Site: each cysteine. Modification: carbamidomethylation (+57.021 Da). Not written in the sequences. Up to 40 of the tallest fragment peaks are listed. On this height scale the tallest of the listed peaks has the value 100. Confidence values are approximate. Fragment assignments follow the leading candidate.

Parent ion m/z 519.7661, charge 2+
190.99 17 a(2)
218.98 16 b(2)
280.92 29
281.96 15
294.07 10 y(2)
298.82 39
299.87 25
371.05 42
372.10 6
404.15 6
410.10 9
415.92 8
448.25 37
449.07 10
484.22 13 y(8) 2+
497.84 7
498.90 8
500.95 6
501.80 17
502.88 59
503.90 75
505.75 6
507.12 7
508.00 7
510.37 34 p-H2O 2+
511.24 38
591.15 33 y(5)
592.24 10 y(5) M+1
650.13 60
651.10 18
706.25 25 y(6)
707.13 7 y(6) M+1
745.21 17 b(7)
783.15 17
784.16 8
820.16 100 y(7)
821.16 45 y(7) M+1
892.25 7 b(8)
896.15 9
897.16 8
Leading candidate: AFNDPSLFK
Assignment confidence: high
PTMs: none | Chemical formula: C49H71N11O14 | Intensity explained: 37% | Source protein: Heterokaryon incompatibility domain-containing protein (KP509_17G057800, A0A8T2SX82) | Position in protein: 82-90 | Protein's organism: Ceratopteris richardii | Order not shown by the fragments: P5-L7

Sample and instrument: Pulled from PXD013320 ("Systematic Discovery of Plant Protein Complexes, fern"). Sampled organism(s): Ceratopteris richardii. The sample: run type: fraction series; material: frond extract; extract: native extract, size exclusion chromatography. Proteins were proteolysed with trypsin. Measurements were performed with Orbitrap Fusion as the instrument. Fragment tolerance: 0.5 m/z.